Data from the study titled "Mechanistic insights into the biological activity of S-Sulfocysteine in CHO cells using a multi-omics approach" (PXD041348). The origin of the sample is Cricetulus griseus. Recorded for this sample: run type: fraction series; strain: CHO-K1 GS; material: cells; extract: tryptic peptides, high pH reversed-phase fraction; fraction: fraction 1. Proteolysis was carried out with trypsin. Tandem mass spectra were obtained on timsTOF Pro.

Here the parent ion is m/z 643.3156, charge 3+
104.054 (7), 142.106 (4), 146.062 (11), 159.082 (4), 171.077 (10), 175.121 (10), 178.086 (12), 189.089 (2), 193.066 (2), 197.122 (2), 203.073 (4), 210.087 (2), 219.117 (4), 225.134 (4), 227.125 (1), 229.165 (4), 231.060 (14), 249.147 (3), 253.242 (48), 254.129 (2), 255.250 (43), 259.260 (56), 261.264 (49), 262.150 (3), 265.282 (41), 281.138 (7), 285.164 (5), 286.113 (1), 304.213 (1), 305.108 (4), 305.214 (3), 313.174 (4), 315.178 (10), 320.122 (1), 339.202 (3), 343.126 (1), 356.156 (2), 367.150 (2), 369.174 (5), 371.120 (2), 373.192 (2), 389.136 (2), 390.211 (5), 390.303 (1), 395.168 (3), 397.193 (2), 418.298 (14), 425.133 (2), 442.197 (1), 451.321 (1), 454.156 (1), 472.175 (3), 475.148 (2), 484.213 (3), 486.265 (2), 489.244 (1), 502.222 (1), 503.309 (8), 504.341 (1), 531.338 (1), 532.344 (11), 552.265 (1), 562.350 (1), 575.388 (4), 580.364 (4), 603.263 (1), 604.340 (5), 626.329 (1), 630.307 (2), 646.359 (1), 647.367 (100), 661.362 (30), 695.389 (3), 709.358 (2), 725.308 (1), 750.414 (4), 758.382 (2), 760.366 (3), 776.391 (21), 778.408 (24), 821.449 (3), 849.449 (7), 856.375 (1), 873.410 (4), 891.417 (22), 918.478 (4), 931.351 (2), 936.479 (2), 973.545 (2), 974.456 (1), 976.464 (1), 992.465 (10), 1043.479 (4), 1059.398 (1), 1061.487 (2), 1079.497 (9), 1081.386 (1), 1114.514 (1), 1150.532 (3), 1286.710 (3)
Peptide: [+304.2071]-LNDMASTDDGTLQSR (confidence 99%)
Modifications: a TMTpro tag on the N-terminus
Calculated mass: 1926.9278 Da
Protein match: Ran-binding protein 3 (Ranbp3, A0A8C2MWX0)
Position in protein: 419-433
Neutral mass: 1926.925 Da
Stretches of unproven order: T11-L12
Peak assignments:
104.054,imm(M)
171.077,internal ST-H2O
175.121,y1
189.089,internal ST
231.060,internal DD
262.150,y2
305.214,tag ion
390.211,y3
390.303,a1
418.298,b1
486.265,y4-NH3
504.341,a2
532.344,b2
604.340,y5
647.367,b3
661.362,y6
750.414,a4
758.382,y7-H2O
776.391,y7
778.408,b4
821.449,a5
849.449,b5
873.410,y8-H2O
891.417,y8
918.478,b6-H2O
936.479,b6
974.456,y9-H2O
992.465,y9
1061.487,y10-H2O
1079.497,y10
1150.532,y11